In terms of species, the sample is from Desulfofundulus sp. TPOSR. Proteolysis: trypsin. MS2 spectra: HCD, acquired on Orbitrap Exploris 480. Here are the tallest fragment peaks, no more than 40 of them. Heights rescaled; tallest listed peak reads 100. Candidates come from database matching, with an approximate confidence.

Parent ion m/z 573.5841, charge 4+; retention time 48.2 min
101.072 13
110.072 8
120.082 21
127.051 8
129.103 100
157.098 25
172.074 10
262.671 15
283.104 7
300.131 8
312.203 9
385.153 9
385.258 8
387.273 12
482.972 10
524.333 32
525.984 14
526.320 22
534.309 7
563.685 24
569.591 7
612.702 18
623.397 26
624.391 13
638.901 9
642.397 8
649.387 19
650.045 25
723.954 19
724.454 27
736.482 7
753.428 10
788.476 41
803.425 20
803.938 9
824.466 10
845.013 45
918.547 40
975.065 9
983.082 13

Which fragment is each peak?
101.072 Q immonium, 110.072 H immonium, 120.082 F immonium, 129.103 a_2, 157.098 b_2, 172.074 GN internal, 262.671 y_4^2, 300.131 GNQ internal, 312.203 y_5^2, 387.273 y_3, 482.972 y_13^3, 524.333 y_4, 525.984 y_14^3, 526.320 y_14^3 isotope, 563.685 y_15^3, 612.702 y_16^3, 623.397 y_5, 638.901 y_11^2, 723.954 y_13^2, 724.454 y_13^2 isotope, 736.482 y_6, 788.476 y_14^2, 845.013 y_15^2, 918.547 y_16^2

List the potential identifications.
GVGNQFLEGIRGVDLLVHVLR 99%

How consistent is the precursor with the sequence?
We calculate m/z 573.5800, so the error is +7.1 ppm.